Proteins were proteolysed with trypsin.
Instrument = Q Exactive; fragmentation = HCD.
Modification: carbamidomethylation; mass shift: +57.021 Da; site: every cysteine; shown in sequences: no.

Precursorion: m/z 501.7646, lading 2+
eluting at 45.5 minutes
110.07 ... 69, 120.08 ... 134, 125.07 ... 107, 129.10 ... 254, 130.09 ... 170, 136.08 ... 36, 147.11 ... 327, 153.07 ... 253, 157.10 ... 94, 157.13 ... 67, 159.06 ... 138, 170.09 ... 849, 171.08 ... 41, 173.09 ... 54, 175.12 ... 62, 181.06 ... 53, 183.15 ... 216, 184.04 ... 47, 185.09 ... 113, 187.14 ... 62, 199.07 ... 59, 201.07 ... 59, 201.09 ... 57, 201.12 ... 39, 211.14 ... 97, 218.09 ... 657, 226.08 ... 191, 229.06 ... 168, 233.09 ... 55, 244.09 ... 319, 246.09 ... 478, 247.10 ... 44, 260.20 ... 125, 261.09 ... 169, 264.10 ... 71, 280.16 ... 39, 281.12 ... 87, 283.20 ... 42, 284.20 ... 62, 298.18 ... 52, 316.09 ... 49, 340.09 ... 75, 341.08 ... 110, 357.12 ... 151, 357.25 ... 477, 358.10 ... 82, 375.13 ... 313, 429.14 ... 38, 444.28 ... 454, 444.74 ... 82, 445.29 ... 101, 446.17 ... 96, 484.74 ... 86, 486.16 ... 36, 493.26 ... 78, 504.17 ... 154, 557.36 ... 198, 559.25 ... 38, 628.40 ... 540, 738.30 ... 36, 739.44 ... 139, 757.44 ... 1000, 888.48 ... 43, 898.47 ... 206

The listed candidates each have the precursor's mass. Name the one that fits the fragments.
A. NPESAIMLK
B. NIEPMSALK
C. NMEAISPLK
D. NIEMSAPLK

Pick C, NMEAISPLK. Ion matches (b and y): 4 for A, 4 for B, 13 for C and 5 for D.

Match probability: 99%
Interpreted peaks: 147.11 is y1+, 260.20 is y2+, 357.25 is y3+, 444.28 is y4+, 557.36 is y5+, 628.40 is y6+, 757.44 is y7+, 888.48 is y8+, 444.74 is y8++, 246.09 is b2+, 375.13 is b3+, 446.17 is b4+, 559.25 is b5+, 129.10 is y1-H2O+, 130.09 is y1-NH3+, 739.44 is y7-H2O+, 229.06 is b2-NH3+, 357.12 is b3-H2O+, 358.10 is b3-NH3+, 429.14 is b4-NH3+, 218.09 is a2+, 493.26 is parent-NH3++, 157.10 is internal SP-CO, 173.09 is internal EA-CO, 183.15 is internal PL-CO, 185.09 is internal SP, 201.09 is internal EA, 201.12 is internal IS, 211.14 is internal PL, 233.09 is internal ME-CO, 261.09 is internal ME, 280.16 is internal ISP-H2O, 298.18 is internal ISP